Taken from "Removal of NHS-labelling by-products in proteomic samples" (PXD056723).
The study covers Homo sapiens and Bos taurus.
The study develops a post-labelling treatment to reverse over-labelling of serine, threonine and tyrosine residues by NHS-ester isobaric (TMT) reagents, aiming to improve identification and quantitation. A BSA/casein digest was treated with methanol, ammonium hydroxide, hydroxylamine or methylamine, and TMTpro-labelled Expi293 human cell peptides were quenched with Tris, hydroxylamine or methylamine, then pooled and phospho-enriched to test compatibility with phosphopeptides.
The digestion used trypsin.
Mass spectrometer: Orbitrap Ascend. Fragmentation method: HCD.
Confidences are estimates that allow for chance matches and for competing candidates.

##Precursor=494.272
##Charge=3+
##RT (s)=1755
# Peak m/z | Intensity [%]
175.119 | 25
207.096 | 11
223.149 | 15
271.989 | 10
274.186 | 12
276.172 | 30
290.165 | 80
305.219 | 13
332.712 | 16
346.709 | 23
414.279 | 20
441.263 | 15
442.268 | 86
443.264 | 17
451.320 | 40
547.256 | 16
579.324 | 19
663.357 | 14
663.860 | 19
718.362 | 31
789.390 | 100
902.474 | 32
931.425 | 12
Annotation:
175.119,y1 +R
718.362,y6
789.390,y7 +A
902.474,y8 +I
442.268,b1 +(+304.21)-H
579.324,b2 +H
290.165,b2++
346.709,b3++ +I
414.279,a1
Plausible peptides:
1) (+304.21)-HHIANANLMR (firm, 99%)
Elemental formula: C57[13C]7H106N20[15N]2O16S
Monoisotopic mass: 1479.8053 Da
Cleavages seen: 5 of 9